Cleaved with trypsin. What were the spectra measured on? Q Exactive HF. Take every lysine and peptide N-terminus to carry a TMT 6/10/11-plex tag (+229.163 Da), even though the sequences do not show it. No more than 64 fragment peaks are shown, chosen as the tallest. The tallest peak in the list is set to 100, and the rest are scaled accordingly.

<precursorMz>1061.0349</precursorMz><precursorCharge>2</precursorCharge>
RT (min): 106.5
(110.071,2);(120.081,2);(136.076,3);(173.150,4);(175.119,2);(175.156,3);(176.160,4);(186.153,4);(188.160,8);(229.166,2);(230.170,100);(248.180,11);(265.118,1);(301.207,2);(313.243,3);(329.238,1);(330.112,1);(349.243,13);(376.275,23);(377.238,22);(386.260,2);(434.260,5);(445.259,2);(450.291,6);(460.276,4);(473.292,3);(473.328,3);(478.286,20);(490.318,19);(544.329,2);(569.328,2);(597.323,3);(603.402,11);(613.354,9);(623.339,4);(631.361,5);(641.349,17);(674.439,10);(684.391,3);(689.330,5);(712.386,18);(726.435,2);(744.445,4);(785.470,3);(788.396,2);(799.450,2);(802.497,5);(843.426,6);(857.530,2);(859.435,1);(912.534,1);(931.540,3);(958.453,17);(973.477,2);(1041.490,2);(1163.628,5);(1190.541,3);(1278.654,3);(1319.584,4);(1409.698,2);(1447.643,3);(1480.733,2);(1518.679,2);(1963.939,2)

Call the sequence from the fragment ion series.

The neutral mass of the precursor (m/z 1061.0349, 2+) is 2120.055 Da.

The y ladder begins at 19.018 (water plus a proton) and is read from the C-terminus:
y1 376.275: +357.257 = K(+229.16)
y2 490.318: +114.043 = N
y3 603.402: +113.084 = L/I
y4 674.439: +71.037 = A
y5 802.497: +128.058 = Q
y6 931.540: +129.043 = E
y8 1163.628: +232.088 = a gap that may be M + T (this step gives no order)
y9 1278.654: +115.026 = D
y10 1409.698: +131.044 = M
y11 1480.733: +71.035 = A
Remainder from the last y ion to MH+: 640.33 = a gap (residues unknown)

b series | from N-terminus | start H+ (1.007):
b1 377.238: +376.231 = F with the terminal +229.16
b2 478.286: +101.048 = T
b3 641.349: +163.063 = Y
b4 712.386: +71.037 = A
b5 843.426: +131.040 = M
b6 958.453: +115.027 = D
b8 1190.541: +232.088 = a gap that may be M + T (this step gives no order)
b9 1319.584: +129.043 = E
b10 1447.643: +128.059 = Q
b11 1518.679: +71.036 = A
Going from the last b ion to the whole peptide (MH+ minus water): 584.37 = a gap (residues unknown)

Partial sequence: FTYAMD<gap 232.088>EQALNK. Leu and Ile weigh the same, so both are written L.

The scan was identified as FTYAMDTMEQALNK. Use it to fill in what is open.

232.088 Da is TM, whose residues add up to 232.088.
Its calculated mass is 2120.069 Da, and the precursor gives 2120.055.

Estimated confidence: firm, 99%
Peak annotations: tag ion at 230.170 | y1 at 376.275 | b1 at 377.238 | b2 at 478.286 | y2 at 490.318 | b4 at 712.386 | b3 at 641.349 | b6 at 958.453 | a1 at 349.243 | y3 at 603.402 | y4 at 674.439 | a3 at 613.354 | a2 at 450.291 | b5 at 843.426 | y5 at 802.497 | y8 at 1163.628 | b9 at 1319.584 | b3-H2O at 623.339 | b2-H2O at 460.276 | y2-NH3 at 473.292 | a4 at 684.391 | b10 at 1447.643 | y5-NH3 at 785.470 | immonium Y at 136.076 | y6 at 931.540 | y9 at 1278.654 | b8 at 1190.541 | b11 at 1518.679 | immonium F at 120.081 | y10 at 1409.698 | b7-H2O at 1041.490 | y11 at 1480.733 | int TY at 265.118